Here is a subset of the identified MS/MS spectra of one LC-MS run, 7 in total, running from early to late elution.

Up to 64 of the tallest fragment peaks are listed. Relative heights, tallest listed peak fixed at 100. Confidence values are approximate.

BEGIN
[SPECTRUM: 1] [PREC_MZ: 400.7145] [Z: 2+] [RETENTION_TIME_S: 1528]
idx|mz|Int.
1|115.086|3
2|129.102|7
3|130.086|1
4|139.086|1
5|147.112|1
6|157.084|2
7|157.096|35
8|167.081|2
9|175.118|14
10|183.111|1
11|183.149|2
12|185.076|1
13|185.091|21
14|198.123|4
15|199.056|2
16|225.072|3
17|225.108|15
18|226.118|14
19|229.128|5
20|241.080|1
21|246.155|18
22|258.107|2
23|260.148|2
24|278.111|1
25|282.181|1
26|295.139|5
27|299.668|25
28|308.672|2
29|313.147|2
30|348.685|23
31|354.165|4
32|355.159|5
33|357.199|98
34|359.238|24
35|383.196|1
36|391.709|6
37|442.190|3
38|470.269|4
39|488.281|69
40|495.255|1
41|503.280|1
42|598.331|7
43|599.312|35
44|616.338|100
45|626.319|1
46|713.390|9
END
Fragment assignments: 157.10 a2; 167.08 b2-18; 175.12 y1; 185.09 b2; 198.12 PQ-28 internal; 226.12 PQ internal; 229.13 y2-17; 246.16 y2; 258.11 QE internal; 295.14 b3-18; 299.67 y5-18^2; 308.67 y5^2; 313.15 b3; 348.69 y6-17^2; 355.16 PQE internal; 357.20 y6^2; 359.24 y3; 391.71 precursor-18^2; 442.19 b4; 470.27 y4-18; 488.28 y4; 598.33 y5-18; 599.31 y5-17; 616.34 y5; 713.39 y6
Assignment: SPQEIAR
Estimated probability: 99%
Error: -5.5 ppm
Intensity explained: 91%
Bonds covered: 6 of 6
Protein match: Sorbitol dehydrogenase (SORD, Q00796)
Taxon: Homo sapiens
Stretches of unproven order: none

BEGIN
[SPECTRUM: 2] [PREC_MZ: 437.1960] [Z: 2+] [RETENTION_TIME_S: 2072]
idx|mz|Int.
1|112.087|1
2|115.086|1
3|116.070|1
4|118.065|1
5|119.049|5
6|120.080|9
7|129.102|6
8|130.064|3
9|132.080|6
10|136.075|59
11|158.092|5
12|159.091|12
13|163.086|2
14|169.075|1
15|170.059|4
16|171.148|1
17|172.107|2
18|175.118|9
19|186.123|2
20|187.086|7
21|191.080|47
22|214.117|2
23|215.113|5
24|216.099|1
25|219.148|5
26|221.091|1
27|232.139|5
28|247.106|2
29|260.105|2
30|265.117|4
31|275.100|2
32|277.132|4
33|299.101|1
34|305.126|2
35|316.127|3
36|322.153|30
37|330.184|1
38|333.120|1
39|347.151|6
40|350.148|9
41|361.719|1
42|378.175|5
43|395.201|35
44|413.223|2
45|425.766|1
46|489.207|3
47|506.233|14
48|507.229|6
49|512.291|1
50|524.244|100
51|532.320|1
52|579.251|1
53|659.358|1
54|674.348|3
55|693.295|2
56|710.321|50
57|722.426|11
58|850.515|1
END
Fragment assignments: 112.09 imm. R-17; 136.08 imm. Y; 158.09 y1-17; 159.09 imm. W; 175.12 y1; 215.11 y2-17; 221.09 YG internal; 232.14 y2; 316.13 WE internal; 322.15 a2; 347.15 y5-17^2; 350.15 b2; 378.18 y3-17; 395.20 y3; 506.23 y4-18; 524.24 y4; 693.30 y5-17; 710.32 y5
Assignment: YWEYGR
Estimated probability: 99%
Error: -4.9 ppm
Intensity explained: 69%
Bonds covered: 5 of 5
Protein match: Sorbitol dehydrogenase (SORD, Q00796)
Taxon: Homo sapiens
Stretches of unproven order: none

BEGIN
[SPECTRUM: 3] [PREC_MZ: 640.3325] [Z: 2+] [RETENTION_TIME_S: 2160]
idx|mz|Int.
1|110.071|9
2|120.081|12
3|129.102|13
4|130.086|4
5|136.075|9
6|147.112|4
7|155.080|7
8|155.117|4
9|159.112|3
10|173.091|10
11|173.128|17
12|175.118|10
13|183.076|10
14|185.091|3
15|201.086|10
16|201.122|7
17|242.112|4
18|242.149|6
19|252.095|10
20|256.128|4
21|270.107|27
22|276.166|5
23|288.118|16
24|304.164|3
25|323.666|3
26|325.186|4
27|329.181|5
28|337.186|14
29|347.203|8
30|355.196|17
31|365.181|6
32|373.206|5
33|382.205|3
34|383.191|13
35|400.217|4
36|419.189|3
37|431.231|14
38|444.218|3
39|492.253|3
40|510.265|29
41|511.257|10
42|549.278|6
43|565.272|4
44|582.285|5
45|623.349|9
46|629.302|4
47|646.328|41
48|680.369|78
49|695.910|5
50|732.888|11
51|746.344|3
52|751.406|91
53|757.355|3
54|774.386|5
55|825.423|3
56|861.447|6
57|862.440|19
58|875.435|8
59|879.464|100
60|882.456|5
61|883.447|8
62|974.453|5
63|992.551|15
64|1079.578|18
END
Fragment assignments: 136.08 imm. Y; 173.09 a2; 173.13 SI-28 internal; 175.12 y1; 183.08 b2-18; 201.09 b2; 201.12 SI internal; 242.15 IQ internal; 270.11 b3-18; 276.17 y2; 288.12 b3; 329.18 SIQ internal; 347.20 y3; 383.19 b4-18; 400.22 ASIQ internal; 431.23 y8-18^2; 492.25 y4-18; 510.27 y4; 582.29 b6-18; 623.35 y5; 680.37 y6; 751.41 y7; 861.45 y8-18; 862.44 y8-17; 879.46 y8; 992.55 y9; 1079.58 y10
Assignment: EASIQAGIYATR
Estimated probability: 99%
Error: -5.0 ppm
Intensity explained: 68%
Bonds covered: 10 of 11
Protein match: Sorbitol dehydrogenase (SORD, Q00796)
Taxon: Homo sapiens
Stretches of unproven order: E1-A2

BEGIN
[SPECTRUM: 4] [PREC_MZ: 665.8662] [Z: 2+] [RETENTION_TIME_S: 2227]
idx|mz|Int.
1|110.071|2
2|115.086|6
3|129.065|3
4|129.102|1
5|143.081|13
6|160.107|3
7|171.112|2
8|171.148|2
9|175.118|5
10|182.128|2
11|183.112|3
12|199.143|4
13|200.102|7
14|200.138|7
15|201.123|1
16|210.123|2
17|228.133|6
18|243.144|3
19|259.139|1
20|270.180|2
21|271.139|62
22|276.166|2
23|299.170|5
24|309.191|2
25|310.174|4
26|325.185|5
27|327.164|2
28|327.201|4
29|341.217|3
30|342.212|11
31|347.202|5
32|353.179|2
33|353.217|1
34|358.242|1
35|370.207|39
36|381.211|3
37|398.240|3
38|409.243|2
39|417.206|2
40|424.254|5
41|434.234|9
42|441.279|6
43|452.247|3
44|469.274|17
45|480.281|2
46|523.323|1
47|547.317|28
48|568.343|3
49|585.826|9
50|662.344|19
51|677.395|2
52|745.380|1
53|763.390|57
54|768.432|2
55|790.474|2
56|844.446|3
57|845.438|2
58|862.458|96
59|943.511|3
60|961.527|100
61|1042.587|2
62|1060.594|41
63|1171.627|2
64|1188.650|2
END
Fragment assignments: 115.09 a2; 143.08 b2; 171.15 VV-28 internal; 175.12 y1; 183.11 VT-18 internal; 199.14 VV internal; 200.10 AQ internal; 200.14 QV-28 internal; 201.12 VT internal; 228.13 QV internal; 243.14 a3; 259.14 y2-17; 271.14 b3; 276.17 y2; 299.17 AQV internal; 327.20 QVV internal; 342.21 a4; 347.20 y3; 353.18 b4-17; 370.21 b4; 398.24 AQVV internal; 417.21 y4-17; 434.23 y4; 441.28 a5; 452.25 b5-17; 469.27 b5; 547.32 y5; 568.34 b6; 585.83 y11-18^2; 662.34 y6; 745.38 y7-18; 763.39 y7; 844.45 y8-18; 845.44 y8-17; 862.46 y8; 943.51 y9-18; 961.53 y9; 1042.59 y10-18; 1060.59 y10; 1171.63 y11-17; 1188.65 y11
Assignment: AAQVVVTDLSATR
Estimated probability: 99%
Error: -5.5 ppm
Intensity explained: 91%
Bonds covered: 11 of 12
Protein match: Sorbitol dehydrogenase (SORD, Q00796)
Taxon: Homo sapiens
Stretches of unproven order: none

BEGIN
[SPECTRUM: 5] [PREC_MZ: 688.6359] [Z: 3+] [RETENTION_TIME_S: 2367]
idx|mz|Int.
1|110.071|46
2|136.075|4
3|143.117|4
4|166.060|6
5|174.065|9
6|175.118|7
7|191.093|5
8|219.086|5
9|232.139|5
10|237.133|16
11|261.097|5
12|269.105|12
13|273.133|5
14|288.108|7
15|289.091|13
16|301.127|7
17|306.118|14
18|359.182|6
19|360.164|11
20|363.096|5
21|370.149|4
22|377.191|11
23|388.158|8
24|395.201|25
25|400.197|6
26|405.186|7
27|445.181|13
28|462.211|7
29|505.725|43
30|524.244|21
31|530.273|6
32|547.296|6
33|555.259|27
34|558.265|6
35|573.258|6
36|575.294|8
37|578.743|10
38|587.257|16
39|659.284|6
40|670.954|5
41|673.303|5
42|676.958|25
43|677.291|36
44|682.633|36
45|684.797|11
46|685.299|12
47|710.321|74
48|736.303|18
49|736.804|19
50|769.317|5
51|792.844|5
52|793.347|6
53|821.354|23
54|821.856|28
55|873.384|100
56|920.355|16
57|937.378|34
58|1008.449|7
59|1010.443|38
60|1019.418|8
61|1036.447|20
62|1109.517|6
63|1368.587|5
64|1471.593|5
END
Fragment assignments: 110.07 imm. H; 136.08 imm. Y; 175.12 y1; 232.14 y2; 237.13 VH internal; 273.13 HY-28 internal; 301.13 HY internal; 377.19 y3-18; 395.20 y3; 400.20 VHY internal; 405.19 b4-18; 505.73 y7^2; 524.24 y4; 555.26 y8^2; 587.26 b11-18^2; 682.63 precursor-18^3; 684.80 y11^2; 685.30 y11^2 M+1; 710.32 y5; 821.35 y13^2; 821.86 y13^2 M+1; 873.38 y6; 937.38 b9-18; 1010.44 y7; 1036.45 b10-18; 1109.52 y8; 1368.59 y11
Assignment: [+42.0106]-HSVGIC[+57.0215]GSDVHYWEYGR
Estimated probability: 98%
Error: -4.7 ppm
Intensity explained: 65%
Bonds covered: 10 of 16
Protein match: Sorbitol dehydrogenase (SORD, Q00796)
Taxon: Homo sapiens
Stretches of unproven order: H1-G4, I5-C6, G7-D9

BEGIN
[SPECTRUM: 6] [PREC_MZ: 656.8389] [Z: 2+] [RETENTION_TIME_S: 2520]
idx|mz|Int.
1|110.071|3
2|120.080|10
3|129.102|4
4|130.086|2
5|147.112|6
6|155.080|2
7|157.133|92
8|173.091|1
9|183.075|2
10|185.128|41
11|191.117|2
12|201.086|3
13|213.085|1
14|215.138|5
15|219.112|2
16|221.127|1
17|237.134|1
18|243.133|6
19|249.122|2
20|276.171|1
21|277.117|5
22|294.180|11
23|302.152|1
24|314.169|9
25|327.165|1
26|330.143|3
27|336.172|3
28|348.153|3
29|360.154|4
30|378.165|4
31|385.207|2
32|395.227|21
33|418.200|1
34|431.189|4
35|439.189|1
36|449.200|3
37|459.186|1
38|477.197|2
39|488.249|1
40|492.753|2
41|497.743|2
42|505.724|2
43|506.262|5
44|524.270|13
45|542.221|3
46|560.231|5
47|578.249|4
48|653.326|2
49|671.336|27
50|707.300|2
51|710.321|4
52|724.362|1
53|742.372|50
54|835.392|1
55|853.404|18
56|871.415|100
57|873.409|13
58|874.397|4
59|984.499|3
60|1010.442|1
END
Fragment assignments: 120.08 imm. F; 129.10 y1-18; 130.09 y1-17; 147.11 y1; 157.13 AL-28 internal; 173.09 EA-28 internal; 183.08 EA-18 internal; 185.13 AL internal; 191.12 AF-28 internal; 201.09 EA internal; 215.14 LE-28 internal; 219.11 AF internal; 221.13 TF-28 internal; 243.13 LE internal; 249.12 TF internal; 276.17 y2-18; 277.12 FE internal; 294.18 y2; 314.17 ALE internal; 327.17 y5-18^2; 330.14 EAF-18 internal; 336.17 y5^2; 348.15 EAF internal; 360.15 FET-18 internal; 378.17 FET internal; 385.21 ALEA internal; 395.23 y3; 449.20 AFET internal; 477.20 EAFE internal; 492.75 y8^2; 506.26 y4-18; 524.27 y4; 653.33 y5-18; 671.34 y5; 724.36 y6-18; 742.37 y6; 853.40 y7-18; 871.42 y7; 984.50 y8
Assignment: EKALEAFETFK
Estimated probability: 90%
Close rivals: EAKLEAFETFK, probability 10%
These differ by one swap of neighbours.
Error: -6.0 ppm
Intensity explained: 89%
Bonds covered: 8 of 10
Protein match: Sorbitol dehydrogenase (SORD, Q00796)
Taxon: Homo sapiens
Stretches of unproven order: E1-A3

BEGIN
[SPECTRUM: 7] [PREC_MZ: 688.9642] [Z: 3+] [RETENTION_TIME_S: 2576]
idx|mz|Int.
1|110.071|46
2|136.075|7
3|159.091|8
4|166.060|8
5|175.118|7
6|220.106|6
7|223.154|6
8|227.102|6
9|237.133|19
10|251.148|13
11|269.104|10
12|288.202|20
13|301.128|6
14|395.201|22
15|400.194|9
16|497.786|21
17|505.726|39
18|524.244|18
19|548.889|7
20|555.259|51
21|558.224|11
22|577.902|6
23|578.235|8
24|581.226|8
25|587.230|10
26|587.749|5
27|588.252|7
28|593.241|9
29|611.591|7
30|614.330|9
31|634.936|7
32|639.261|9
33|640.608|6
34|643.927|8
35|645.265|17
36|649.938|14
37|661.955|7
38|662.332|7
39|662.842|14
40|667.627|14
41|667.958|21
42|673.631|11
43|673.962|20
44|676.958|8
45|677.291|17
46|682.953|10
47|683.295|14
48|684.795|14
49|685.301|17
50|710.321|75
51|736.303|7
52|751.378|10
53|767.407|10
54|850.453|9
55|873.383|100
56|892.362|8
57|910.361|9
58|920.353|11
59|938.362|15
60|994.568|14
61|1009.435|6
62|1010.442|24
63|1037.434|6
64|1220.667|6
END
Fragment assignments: 110.07 imm. H; 136.08 imm. Y; 159.09 imm. W; 175.12 y1; 237.13 VH internal; 301.13 HY internal; 395.20 y3; 400.19 VHY internal; 505.73 y7^2; 524.24 y4; 555.26 y8^2; 587.75 b11-18^2; 588.25 b11-18^2 M+1; 683.30 precursor-17^3; 684.80 y11^2; 685.30 y11^2 M+1; 710.32 y5; 873.38 y6; 1010.44 y7; 1037.43 b10-18
Assignment: [+43.0058]-HSVGIC[+57.0215]GSDVHYWEYGR
Estimated probability: 90%
Error: -9.7 ppm
Intensity explained: 52%
Bonds covered: 8 of 16
Protein match: Sorbitol dehydrogenase (SORD, Q00796)
Taxon: Homo sapiens
Stretches of unproven order: H1-C6, G7-D9, Y15-G16

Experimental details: This one is from Homo sapiens. Fragmentation method: HCD.